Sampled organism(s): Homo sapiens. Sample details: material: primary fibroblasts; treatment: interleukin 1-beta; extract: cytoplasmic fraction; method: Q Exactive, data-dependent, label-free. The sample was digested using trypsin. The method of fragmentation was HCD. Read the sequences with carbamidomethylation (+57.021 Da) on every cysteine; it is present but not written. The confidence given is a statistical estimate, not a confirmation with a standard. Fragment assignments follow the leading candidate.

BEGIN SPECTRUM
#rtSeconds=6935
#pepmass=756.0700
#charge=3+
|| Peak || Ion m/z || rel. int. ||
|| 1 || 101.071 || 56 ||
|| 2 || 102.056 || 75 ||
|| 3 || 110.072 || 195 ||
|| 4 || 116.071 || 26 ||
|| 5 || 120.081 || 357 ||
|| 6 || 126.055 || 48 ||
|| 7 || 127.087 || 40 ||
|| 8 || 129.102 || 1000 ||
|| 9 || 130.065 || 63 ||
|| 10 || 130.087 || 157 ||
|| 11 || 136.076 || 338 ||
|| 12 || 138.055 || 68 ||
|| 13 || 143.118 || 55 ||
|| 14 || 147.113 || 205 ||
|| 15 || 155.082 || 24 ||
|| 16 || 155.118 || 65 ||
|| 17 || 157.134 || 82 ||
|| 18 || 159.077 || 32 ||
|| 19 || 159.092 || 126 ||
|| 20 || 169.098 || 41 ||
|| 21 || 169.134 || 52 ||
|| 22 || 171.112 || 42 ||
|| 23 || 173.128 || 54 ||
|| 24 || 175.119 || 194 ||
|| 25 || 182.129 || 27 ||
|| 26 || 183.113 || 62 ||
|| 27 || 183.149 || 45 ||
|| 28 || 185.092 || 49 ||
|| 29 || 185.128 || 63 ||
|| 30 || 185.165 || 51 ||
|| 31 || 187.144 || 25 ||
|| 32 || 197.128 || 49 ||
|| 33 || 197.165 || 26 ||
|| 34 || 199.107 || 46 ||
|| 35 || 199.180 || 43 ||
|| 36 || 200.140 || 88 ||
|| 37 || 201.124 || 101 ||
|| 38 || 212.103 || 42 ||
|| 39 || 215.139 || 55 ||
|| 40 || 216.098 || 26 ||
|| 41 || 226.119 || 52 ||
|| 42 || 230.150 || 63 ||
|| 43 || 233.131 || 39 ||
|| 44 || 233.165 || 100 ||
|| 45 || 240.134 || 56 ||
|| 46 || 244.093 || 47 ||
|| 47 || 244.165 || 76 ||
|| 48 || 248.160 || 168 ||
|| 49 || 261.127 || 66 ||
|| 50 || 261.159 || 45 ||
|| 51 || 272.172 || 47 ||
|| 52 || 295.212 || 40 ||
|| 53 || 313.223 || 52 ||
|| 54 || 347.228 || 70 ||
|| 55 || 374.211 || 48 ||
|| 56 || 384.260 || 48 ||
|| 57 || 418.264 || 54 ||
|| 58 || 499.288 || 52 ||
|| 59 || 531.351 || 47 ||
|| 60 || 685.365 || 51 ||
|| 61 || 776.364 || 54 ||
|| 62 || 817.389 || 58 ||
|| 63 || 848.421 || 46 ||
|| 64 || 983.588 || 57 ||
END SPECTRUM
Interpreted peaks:
147.113 → y1 +K
248.160 → y2 +T
347.228 → y3 +V
418.264 → y4 +A
531.351 → y5 +L
200.140 → b2 +KA
313.223 → b3 +I
384.260 → b4 +A
499.288 → b5 +D
685.365 → b6 +W
848.421 → b7 +Y
776.364 → b14^2+
129.102 → y1-H2O
130.087 → y1-NH3
230.150 → y2-H2O
116.071 → y2-NH3^2+
201.124 → y4-NH3^2+
983.588 → y11-CH4SO
182.129 → b2-H2O
183.113 → b2-NH3
295.212 → b3-H2O
102.056 → imm(E)
136.076 → imm(Y)
159.092 → imm(W)
Best hit: KAIADWYNEKGGM[+15.9949]ALALAVTK
Conf.: 0.99
Monoisotopic mass: 2265.1827 Da
Precursor mass error: +2.4 ppm
Matched intensity: 53%
Source protein: RNA-binding protein RO60 (RO60, P10155)
Protein's organism: Homo sapiens
Observed mass: 2265.188 Da
Stretches of unproven order: K1-A2, N8-A14, L15-A16